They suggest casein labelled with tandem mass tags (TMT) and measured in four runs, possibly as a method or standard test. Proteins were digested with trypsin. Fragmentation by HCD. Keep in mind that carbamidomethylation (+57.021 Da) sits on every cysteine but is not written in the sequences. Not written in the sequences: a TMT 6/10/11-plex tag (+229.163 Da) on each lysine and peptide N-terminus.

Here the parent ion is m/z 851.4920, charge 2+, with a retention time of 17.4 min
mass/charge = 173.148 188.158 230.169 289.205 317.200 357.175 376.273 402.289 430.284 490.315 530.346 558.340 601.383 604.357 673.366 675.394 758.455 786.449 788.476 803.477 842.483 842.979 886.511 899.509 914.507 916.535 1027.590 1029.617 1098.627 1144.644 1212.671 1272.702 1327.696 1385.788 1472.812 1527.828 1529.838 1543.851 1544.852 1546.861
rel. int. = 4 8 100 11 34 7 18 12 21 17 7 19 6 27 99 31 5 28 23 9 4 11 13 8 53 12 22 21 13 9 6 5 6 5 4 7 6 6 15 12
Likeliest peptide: SLQDLQLANNK - 99%
Chemical formula: C68[13C]8H130N18[15N]2O23
Precursor error: -7.8 ppm
Explained intensity: 88%
Cleavages seen: 10 of 10
Measured neutral mass: 1700.969 Da
Stretches of unproven order: none
Peak labels: 230.169 -> whole tag, 289.205 -> a1, 317.200 -> b1, 357.175 -> internal LQD, 376.273 -> y1, 402.289 -> a2, 430.284 -> b2, 490.315 -> y2, 530.346 -> a3, 558.340 -> b3, 604.357 -> y3, 673.366 -> b4, 675.394 -> y4, 758.455 -> a5, 786.449 -> b5, 788.476 -> y5, 842.483 -> p-H2O++, 842.979 -> p-NH3++, 886.511 -> a6, 899.509 -> y6-NH3, 914.507 -> b6, 916.535 -> y6, 1027.590 -> b7, 1029.617 -> y7, 1098.627 -> b8, 1144.644 -> y8, 1212.671 -> b9, 1272.702 -> y9, 1385.788 -> y10